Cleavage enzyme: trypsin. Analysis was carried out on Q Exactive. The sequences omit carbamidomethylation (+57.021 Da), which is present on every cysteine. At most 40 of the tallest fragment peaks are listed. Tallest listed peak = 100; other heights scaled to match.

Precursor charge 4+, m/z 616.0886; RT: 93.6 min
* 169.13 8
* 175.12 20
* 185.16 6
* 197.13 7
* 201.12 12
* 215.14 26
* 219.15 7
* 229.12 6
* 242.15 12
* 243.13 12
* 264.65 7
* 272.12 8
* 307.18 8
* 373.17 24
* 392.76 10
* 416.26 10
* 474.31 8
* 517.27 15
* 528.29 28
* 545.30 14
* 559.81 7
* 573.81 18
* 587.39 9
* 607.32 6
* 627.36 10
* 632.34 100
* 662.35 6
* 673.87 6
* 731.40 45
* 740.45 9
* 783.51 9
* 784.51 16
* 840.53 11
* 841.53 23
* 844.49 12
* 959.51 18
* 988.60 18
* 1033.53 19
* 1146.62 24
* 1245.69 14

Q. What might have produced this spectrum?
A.
1. IQVEHPVTELVTGVDLVSEQIR - 99%

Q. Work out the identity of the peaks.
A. 169.13 [internal PV-CO], 175.12 [y1], 197.13 [internal PV], 201.12 [internal VT], 229.12 [internal VE], 242.15 [b2], 272.12 [internal GVD], 373.17 [internal TGVD], 416.26 [y3], 517.27 [b9++], 545.30 [y4], 573.81 [b10++], 607.32 [b5], 632.34 [y5], 673.87 [b12++], 731.40 [y6], 844.49 [y7], 959.51 [y8], 1033.53 [b9], 1146.62 [b10], 1245.69 [b11]
Another precursor seems to contribute: ELFGPVLSIVR, charge 2, m/z 615.37; its peaks: 243.13 [b2], 474.31 [y4], 587.39 [y5], 783.51 [y7], 840.53 [y8]